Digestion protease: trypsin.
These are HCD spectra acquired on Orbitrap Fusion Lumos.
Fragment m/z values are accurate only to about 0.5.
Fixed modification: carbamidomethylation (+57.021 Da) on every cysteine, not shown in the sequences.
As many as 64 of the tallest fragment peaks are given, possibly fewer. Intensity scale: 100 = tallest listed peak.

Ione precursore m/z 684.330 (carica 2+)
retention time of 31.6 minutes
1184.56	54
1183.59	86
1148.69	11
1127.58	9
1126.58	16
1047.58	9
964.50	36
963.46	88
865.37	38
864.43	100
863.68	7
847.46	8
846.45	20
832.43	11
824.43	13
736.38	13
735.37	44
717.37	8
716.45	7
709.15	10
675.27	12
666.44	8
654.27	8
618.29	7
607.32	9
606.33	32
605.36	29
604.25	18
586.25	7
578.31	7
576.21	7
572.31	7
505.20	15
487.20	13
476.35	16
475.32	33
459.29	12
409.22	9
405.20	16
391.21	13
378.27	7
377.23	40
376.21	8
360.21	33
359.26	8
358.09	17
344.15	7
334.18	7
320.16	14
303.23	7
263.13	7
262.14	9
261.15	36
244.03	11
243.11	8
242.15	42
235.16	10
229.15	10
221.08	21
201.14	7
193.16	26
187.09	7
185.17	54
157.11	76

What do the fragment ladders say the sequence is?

At charge 2+, a precursor m/z of 684.330 gives a neutral mass of 1366.645 Da.

Start at 19.018 (water plus a proton) and follow the y series from the C-terminus:
y2 261.15: +242.13 = a gap that fits E + L/I, or K/Q + N (order open)
y3 360.21: +99.06 = V
y4 475.32: +115.11 = D
y5 606.33: +131.01 = M
y6 735.37: +129.04 = E
y7 864.43: +129.06 = E
y8 963.46: +99.03 = V
y9 1126.58: +163.12 = Y
y10 1183.59: +57.01 = G
From the end of the y ladder to the whole peptide (MH+): 184.06 = a gap that fits A + L/I, or P + S (order open)

b ladder (N-terminus first), start = proton (1.007):
b2 185.17: +184.16 = a gap that fits A + L/I, or P + S (order open)
b3 242.15: +56.98 = G
b4 405.20: +163.05 = Y

The steps fix [184.16 Da]GYVEEMDV[242.13 Da], where a mass stands for residues that they leave open.

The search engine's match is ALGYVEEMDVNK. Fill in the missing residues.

184.16 = AL (calculated 184.121)
242.13 = NK (calculated 242.138)
The whole peptide comes to 1366.644 Da, against 1366.645 measured.

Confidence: 0.99
Peak labels: 261.15 = y2+ +NK; 360.21 = y3+ +V; 475.32 = y4+ +D; 606.33 = y5+ +M; 735.37 = y6+ +E; 864.43 = y7+ +E; 963.46 = y8+ +V; 1126.58 = y9+ +Y; 1183.59 = y10+ +G; 185.17 = b2+ +AL; 242.15 = b3+ +G; 405.20 = b4+ +Y; 717.37 = y6-H2O+; 846.45 = y7-H2O+; 157.11 = a2+; 377.23 = a4+; 605.36 = a6+; 675.27 = precursor-H2O++; 607.32 = y5+ 13C; 736.38 = y6+ 13C; 865.37 = y7+ 13C; 964.50 = y8+ 13C; 1127.58 = y9+ 13C; 1184.56 = y10+ 13C